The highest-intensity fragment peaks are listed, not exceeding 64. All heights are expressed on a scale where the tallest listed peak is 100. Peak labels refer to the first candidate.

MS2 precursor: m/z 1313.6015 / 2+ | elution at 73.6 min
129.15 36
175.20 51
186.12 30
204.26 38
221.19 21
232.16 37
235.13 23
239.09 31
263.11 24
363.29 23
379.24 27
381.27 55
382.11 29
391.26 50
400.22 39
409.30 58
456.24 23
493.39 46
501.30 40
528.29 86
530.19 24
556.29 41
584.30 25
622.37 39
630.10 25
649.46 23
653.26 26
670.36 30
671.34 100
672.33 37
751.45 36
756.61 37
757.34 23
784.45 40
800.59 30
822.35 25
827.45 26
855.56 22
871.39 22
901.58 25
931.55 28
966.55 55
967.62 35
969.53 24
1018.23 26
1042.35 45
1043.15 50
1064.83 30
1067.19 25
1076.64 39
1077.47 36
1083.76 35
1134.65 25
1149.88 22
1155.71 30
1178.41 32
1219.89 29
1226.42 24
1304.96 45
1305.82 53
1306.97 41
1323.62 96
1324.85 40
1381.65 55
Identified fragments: 175.20 [y1] | 232.16 [y2] | 379.24 [y3] | 381.27 [a4] | 391.26 [b4-H2O] | 409.30 [b4] | 493.39 [y4] | 556.29 [b5] | 622.37 [y5] | 653.26 [b6-H2O or y12-H2O 2+] | 671.34 [b6] | 672.33 [b6 isotope] | 751.45 [y6] | 784.45 [b7] | 822.35 [y7] | 827.45 [a8] | 855.56 [b8] | 966.55 [y9] | 967.62 [y9 isotope] | 969.53 [b9] | 1178.41 [y21 2+] | 1304.96 [precursor-H2O 2+] | 1323.62 [y12]
Proposed peptides:
- GITHFDLANNYGPPYGSAEENFGR [0.99]
Molecular formula: C117H164N32O38 | Calculated mass: 2625.1884 Da | Mass error: +0.0 ppm | Cleavages seen: 16 of 23 | Species: Mycolicibacterium smegmatis | Order not fixed by the main ion series: G1-T3, N10-G12, P13-Y15, G16-S17

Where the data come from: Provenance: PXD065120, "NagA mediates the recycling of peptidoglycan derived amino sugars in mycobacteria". The sample analysed here came from Mycolicibacterium smegmatis. Protease: trypsin. The peptides were measured on Orbitrap Fusion. The fragment scans are low resolution (about ±0.5 m/z).